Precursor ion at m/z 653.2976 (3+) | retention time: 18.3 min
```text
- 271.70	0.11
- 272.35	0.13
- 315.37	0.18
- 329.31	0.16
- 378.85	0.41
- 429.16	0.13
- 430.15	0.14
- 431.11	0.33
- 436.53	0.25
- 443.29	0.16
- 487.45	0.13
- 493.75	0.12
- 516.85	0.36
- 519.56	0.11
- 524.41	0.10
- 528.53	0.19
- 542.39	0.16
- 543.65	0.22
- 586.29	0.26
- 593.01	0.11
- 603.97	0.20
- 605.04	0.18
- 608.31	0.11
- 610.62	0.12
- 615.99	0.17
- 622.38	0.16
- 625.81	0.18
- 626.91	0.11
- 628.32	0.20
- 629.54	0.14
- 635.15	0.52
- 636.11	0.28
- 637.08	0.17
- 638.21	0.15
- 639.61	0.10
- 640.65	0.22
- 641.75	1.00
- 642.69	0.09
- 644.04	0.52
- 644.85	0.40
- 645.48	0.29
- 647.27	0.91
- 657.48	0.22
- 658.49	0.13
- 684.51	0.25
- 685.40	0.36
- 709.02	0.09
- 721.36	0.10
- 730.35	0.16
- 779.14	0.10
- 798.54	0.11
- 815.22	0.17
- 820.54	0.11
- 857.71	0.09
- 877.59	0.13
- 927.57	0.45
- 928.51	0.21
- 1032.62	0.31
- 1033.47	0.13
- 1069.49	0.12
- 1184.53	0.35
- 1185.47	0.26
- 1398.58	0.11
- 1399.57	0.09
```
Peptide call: EAENFHEDDDVDVKPAK, confident
Mods: none
Chemical formula: C83H124N22O33
Error: +0.4 ppm
Share of listed intensity explained: 26%
Bonds covered: 12 of 16
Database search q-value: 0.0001
Neutral mass: 1956.871 Da
Order taken from the database: A2-E3, N4-F5, P15-K17
Fragment matches: y5^2 = 271.70; y3 = 315.37; y6^2 = 329.31; y7^2 = 378.85; b7^2 = 429.16; y8^2 = 436.53; y4 = 443.29; y9^2 = 493.75; y5-18 = 524.41; y5 = 542.39; y16^3 = 610.62; y11^2 = 615.99; prec-18^3 = 647.27; y6 = 657.48; y12^2 = 684.51; b12^2 = 709.02; y14^2 = 815.22

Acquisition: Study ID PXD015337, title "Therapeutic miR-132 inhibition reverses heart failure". Material from Rattus norvegicus was analysed. Recorded for this sample: material: neonatal rat cardiomyocytes, membrane protein fraction. The protease used was trypsin. The peptides were measured on Orbitrap Fusion Lumos. The fragment scans are low resolution (about ±0.5 m/z).